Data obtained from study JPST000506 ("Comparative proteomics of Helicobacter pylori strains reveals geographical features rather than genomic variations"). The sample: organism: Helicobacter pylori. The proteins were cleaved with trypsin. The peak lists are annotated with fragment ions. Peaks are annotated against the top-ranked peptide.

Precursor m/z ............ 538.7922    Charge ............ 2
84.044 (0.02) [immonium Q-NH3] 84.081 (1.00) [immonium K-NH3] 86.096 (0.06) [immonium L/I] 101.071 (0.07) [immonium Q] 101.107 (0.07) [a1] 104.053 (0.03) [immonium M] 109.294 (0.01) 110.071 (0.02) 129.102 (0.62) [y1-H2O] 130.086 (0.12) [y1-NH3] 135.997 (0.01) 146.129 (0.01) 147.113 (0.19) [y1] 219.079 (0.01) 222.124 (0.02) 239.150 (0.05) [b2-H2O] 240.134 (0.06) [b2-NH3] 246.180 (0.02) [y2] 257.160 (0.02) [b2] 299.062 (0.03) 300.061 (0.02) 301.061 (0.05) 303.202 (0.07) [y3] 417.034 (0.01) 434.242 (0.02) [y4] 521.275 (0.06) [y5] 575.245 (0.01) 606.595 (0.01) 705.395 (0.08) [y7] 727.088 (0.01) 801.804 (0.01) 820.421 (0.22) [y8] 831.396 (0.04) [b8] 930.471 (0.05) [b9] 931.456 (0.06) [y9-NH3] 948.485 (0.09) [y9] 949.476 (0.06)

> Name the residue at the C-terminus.
Lysine, written K.

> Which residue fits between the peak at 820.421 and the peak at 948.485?
The observed gap, 128.064, agrees with the residue mass of glutamine (Q), 128.059.

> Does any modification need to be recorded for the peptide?
Nope.

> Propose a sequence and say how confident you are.
KQDALSMGVK, 99%

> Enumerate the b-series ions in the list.
b2, b8 and b9.

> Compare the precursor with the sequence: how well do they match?
The deviation from the calculated m/z of 538.7921 is +0.2 ppm.

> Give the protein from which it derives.
NAD(P)-dependent alcohol dehydrogenase (RGC53_05255, A0AAW8XFK5, Helicobacter pylori), residues 215 to 224 (shared; other genes: 28).

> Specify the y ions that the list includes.
y1, y2, y3, y4, y5, y7, y8 and y9.